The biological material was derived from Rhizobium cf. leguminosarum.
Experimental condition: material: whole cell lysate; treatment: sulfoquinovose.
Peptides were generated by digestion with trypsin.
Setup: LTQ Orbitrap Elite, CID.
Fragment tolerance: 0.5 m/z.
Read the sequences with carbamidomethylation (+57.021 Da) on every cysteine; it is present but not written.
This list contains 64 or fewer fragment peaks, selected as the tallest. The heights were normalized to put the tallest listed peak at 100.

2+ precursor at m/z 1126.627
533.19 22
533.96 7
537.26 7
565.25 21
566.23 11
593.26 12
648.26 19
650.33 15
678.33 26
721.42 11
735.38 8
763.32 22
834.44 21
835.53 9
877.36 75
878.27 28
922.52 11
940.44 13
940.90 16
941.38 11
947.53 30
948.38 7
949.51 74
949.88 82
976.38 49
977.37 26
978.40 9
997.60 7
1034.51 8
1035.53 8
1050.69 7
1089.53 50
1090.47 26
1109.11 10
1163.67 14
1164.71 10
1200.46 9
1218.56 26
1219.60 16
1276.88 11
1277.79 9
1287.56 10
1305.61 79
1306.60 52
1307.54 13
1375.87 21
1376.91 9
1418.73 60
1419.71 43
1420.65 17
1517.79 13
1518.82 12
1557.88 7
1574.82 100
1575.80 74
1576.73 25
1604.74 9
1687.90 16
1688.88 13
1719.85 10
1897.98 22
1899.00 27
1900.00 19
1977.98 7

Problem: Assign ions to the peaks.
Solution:
y5 533.19
y6 +D 648.26
y7 +D 763.32
y8 +N 877.36
y9 +V 976.38
y10 +L 1089.53
y11 +E 1218.56
y12 +S 1305.61
y13 +I 1418.73
y14 +V 1517.79
y15 +G 1574.82
y16 +I 1687.90
y18 +PL 1897.98
y18++ 949.88
b6 565.25
b7 +I 678.33
b8 +G 735.38
b9 +V 834.44
b10 +I 947.53
b12 +SE 1163.67
b13 +L 1276.88
b14 +V 1375.87
b16 +ND 1604.74
b17 +D 1719.85
y11-H2O 1200.46
y12-H2O 1287.56
y15-NH3 1557.88
a6 537.26
a7 650.33
b11 or y20++ 1034.51
b9 M+1 835.53
y8 M+1 878.27
b10 M+1 948.38
y9 M+1 977.37
y10 M+1 1090.47
b12 M+1 1164.71
y11 M+1 1219.60
b13 M+1 1277.79
y12 M+1 1306.60
b14 M+1 1376.91
y13 M+1 1419.71
y14 M+1 1518.82
y15 M+1 1575.80
y16 M+1 1688.88
y18 M+1 1899.00

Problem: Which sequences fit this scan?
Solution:
  LAGLPLIGVISELVNDDGTVTR [firm]

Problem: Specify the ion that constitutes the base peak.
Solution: Assignment for m/z 1574.82: y15, i.e. the last 15 residues (GVISELVNDDGTVTR), charge 1+.

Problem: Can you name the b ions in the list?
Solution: b6, b7, b8, b9, b10, b12, b13, b14, b16 and b17.

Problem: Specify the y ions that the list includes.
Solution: y5, y6, y7, y8, y9, y10, y11, y12, y13, y14, y15, y16 and y18.